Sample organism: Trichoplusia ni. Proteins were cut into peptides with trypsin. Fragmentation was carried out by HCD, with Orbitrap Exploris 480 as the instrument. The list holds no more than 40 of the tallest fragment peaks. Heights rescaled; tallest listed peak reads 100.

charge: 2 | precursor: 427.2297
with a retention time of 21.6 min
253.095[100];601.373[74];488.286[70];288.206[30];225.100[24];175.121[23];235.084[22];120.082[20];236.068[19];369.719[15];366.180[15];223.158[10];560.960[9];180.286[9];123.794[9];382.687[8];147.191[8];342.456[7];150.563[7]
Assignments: 175.121 = y1, 288.206 = y2, 488.286 = y4, 601.373 = y5, 369.719 = y6^2, 253.095 = b2, 366.180 = b3, 235.084 = b2-18, 225.100 = a2
Assignment: DHIAELR (prob. 0.99)
Elemental formula: C36H60N12O12
Calculated mass: 852.4454 Da
Error: -0.6 ppm
Bond coverage: 5 of 6
Protein's organism: Trichoplusia ni
Observed mass: 852.445 Da